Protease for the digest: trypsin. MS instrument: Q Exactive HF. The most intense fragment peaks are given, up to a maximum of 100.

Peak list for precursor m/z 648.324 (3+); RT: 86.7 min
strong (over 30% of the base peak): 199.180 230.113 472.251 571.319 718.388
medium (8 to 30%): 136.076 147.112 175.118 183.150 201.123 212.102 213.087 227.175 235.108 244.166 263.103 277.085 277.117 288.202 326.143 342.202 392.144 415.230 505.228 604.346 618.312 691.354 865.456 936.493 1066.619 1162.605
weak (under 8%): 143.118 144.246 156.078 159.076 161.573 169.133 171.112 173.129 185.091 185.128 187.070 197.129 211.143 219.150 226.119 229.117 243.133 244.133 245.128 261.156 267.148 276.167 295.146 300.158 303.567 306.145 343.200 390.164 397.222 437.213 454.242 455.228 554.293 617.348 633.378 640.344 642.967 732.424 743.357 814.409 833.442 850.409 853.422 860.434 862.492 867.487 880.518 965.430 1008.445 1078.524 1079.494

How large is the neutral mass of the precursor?
Evaluating 3 × (m/z − 1.00728) gives 1941.950 Da.

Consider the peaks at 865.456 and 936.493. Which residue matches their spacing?
Taking the difference yields 71.037, in agreement with alanine (A), residue mass 71.037.

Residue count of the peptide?
Its length is 17 residues.

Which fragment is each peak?
y1 +K	147.112
y2 +N	261.156
y4 +PG	415.230
y5 +G	472.251
y6 +V	571.319
y7 +F	718.388
y8 +F	865.456
y9 +A	936.493
b2 +LL	227.175
b3 +D	342.202
b5 +FE	618.312
b7 +LE	860.434
y4-H2O	397.222
y5-NH3	455.228
y6-NH3	554.293
a2	199.180
internal-GPG	212.102
internal-GPGN	326.143
internal-DFE	392.144
internal-LDFE	505.228

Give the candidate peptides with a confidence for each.
LLDFELEM(ox)AFFVGPGNK
Confidence in the match: almost certain, 99%
Other contenders: none close